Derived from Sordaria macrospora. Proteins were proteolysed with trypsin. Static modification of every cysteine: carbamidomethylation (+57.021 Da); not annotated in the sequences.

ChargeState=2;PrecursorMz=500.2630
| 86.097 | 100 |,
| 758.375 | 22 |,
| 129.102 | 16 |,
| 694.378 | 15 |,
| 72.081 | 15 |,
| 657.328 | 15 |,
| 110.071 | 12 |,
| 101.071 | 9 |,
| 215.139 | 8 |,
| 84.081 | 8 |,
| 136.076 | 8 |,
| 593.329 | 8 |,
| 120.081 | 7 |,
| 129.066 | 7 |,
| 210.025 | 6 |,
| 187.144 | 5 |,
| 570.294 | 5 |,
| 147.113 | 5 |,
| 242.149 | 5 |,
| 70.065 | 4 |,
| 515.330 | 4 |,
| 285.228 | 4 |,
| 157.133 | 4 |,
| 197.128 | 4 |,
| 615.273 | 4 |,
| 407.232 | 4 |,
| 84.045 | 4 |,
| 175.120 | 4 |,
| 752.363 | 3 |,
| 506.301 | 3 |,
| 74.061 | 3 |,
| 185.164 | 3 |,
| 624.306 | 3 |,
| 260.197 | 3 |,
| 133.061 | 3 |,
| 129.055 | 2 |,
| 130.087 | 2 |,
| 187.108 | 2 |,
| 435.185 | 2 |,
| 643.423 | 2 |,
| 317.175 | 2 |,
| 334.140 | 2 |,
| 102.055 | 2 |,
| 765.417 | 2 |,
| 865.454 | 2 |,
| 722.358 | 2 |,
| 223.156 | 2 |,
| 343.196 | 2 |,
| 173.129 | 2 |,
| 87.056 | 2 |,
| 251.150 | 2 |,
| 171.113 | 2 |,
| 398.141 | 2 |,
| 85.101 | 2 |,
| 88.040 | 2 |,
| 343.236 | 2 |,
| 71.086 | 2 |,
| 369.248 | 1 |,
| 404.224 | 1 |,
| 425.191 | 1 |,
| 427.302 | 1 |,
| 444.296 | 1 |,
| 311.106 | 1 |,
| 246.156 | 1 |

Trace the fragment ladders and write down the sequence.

Precursor m/z 500.2630 at 2+ works out to 998.511 Da neutral mass.

Beginning at water plus a proton (19.018), read the y ions from the C-terminus:
y1 147.113: +128.095 = K
y2 260.197: +113.084 = L/I
y3 407.232: +147.035 = M(+15.99)
y4 570.294: +163.062 = Y
y5 657.328: +87.034 = S
y6 758.375: +101.047 = T
Between the last y ion and the whole peptide (MH+): 241.14 = a gap that may be L/I + Q (this step gives no order)

b ladder (N-terminus first), start = proton (1.007):
b? 129.066: +128.059 = a gap that may be Q, or A + G (this step gives no order)
b? 242.149: +113.083 = L/I
b? 343.196: +101.047 = T

So far the sequence reads [gap 128.059]LTSYM[Oxidation]LK, with masses in place of the unread parts. L stands for leucine or isoleucine, which have the same mass.

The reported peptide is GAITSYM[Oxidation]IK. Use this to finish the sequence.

- GA: calculated 128.059, observed 128.059
The peptide's calculated mass is 998.511 Da.

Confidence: 99%
Fragment assignments: 86.097 is Imm-L/I | 758.375 is y6 | 129.102 is y1-H2O | 694.378 is y6-CH4SO | 657.328 is y5 | 101.071 is a2 | 215.139 is internal-IT | 84.081 is Imm-K-NH3 | 136.076 is Imm-Y | 593.329 is y5-CH4SO | 129.066 is b2 | 187.144 is internal-IT-CO | 570.294 is y4 | 147.113 is y1 | 242.149 is b3 | 197.128 is internal-IT-H2O | 407.232 is y3 | 506.301 is y4-CH4SO | 74.061 is Imm-T | 260.197 is y2 | 130.087 is y1-NH3 | 343.196 is b4 | 398.141 is internal-SYM[Oxidation] | 343.236 is y3-CH4SO | 311.106 is internal-YM[Oxidation]